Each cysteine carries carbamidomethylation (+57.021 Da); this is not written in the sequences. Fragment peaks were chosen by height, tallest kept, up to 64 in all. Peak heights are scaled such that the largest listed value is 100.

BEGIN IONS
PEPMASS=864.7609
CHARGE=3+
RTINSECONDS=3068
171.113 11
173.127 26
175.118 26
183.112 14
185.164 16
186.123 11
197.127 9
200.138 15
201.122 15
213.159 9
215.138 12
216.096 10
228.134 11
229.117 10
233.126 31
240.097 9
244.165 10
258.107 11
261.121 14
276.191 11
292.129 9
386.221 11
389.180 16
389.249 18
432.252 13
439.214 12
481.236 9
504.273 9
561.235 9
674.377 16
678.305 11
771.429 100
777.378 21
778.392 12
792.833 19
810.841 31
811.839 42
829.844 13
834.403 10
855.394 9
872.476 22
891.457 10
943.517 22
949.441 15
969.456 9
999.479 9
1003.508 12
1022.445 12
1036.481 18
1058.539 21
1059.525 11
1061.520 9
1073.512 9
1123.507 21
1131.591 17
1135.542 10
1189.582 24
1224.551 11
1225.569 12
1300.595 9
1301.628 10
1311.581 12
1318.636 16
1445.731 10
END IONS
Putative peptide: EFSSQVVGQVNVEMDATPGIDLTR - secure, 99%
Elemental formula: C110H178N30O40S
Calculated mass: 2591.2537 Da
Precursor mass error: +2.8 ppm
Explained intensity: 36%
Bonds covered: 14 of 23
Labelled peaks: 175.118: y1, 186.123: y3-H2O 2+, 386.221: y7 2+, 389.249: y3, 504.273: y4, 561.235: b5-H2O, 674.377: y6, 678.305: b6, 771.429: y7, 777.378: b7, 834.403: b8, 872.476: y8, 943.517: y9, 1058.539: y10, 1061.520: b10, 1189.582: y11, 1300.595: y12-H2O, 1318.636: y12

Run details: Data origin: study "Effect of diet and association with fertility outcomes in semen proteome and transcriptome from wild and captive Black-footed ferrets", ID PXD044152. Origin (species): Mustela nigripes. Sample conditions: material: semen (pooled by diet group); method: C18 nanoLC 60 min, Orbitrap Exploris 480, data-dependent acquisition. Enzymatic digestion was performed using trypsin.